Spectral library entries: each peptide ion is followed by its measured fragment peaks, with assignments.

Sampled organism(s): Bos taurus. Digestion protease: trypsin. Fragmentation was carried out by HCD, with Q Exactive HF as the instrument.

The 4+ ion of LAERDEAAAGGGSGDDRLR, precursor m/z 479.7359
143.082; 6
147.113; 3
157.109; 2 [y1-H2O+]
158.093; 2 [y1-NH3+]
169.097; 2
175.119; 12 [y1+]
185.129; 2 [b2+]
185.165; 3
186.123; 4
189.086; 2
213.160; 2
214.118; 5
217.082; 2
217.589; 4
217.616; 3
244.166; 2
257.162; 2
271.122; 2
274.187; 100
280.169; 3 [y4++]
282.143; 2
288.148; 2
304.116; 2
373.196; 2
373.705; 2
430.727; 3
452.241; 2
466.732; 4 [y9++]
471.278; 2
471.750; 2
472.211; 2
495.241; 14 [y10++]
529.311; 8
530.328; 6
530.762; 9 [y11++]
563.274; 6
566.286; 2 [y12++]
577.937; 2 [y17+++]
585.296; 2 [b5+]
601.258; 2
601.619; 3 [y18+++]
613.405; 3
616.308; 2
617.297; 3
618.309; 3
654.296; 3
658.353; 8
659.369; 4
664.314; 2
672.297; 3
685.388; 76
692.319; 4
714.350; 6 [b6+]
728.421; 3
743.331; 2
745.384; 6
746.408; 11
784.452; 2
785.370; 5 [b7+]
817.436; 5
828.424; 2 [a8+]
856.417; 6 [b8+]
860.446; 3
874.435; 2
Estimated probability: 99%

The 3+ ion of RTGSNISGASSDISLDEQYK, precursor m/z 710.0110
140.512; 18
147.114; 19 [y1+]
197.677; 16
209.226; 18
290.095; 25
304.115; 89
310.176; 24 [y2+]
419.180; 21
516.257; 20 [b5+]
629.338; 38 [b6+]
682.303; 39 [y5+]
716.375; 19 [b7+]
761.303; 16
773.386; 41 [b8+]
795.390; 40 [y6+]
844.429; 25 [b9+]
882.413; 100 [y7+]
1110.525; 21 [y9+]
1133.505; 43 [b12+]
1513.768; 20
Estimated probability: 99%

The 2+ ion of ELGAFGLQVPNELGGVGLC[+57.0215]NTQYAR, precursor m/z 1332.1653
168.065; 4
175.119; 6 [y1+]
246.156; 8 [y2+]
287.541; 3
299.171; 4 [internal-GLQ]
304.080; 4
304.119; 31
353.184; 9 [b4-H2O+]
385.294; 4
398.237; 4 [internal-GLQV]
409.217; 5 [y3+]
446.239; 4 [internal-FGLQ]
468.428; 5
473.251; 4
500.248; 8 [b5-H2O+]
518.262; 4 [b5+]
545.304; 6
557.270; 15 [b6-H2O+]
559.330; 4
564.246; 4
575.279; 6 [b6+]
638.331; 4 [y5+]
642.356; 4
660.365; 3
670.354; 10 [b7-H2O+]
688.367; 9 [b7+]
693.687; 5
693.852; 3
798.406; 4 [b8-H2O+]
816.420; 13 [b8+]
897.475; 14 [b9-H2O+]
912.393; 9 [y7+]
915.499; 19 [b9+]
1055.532; 6
1070.436; 5
1082.501; 16 [y9+]
1083.488; 7
1238.606; 7 [y11+]
1295.607; 21 [y12+]
1309.975; 4
1408.697; 8 [y13+]
1730.849; 4 [y16-H2O+]
1731.790; 8 [y16-NH3+]
1748.327; 7
1748.836; 100 [y16+]
1847.946; 16
1848.891; 12
1849.844; 5
1975.929; 8 [y18+]
1976.968; 7
2146.010; 4
Estimated probability: 99%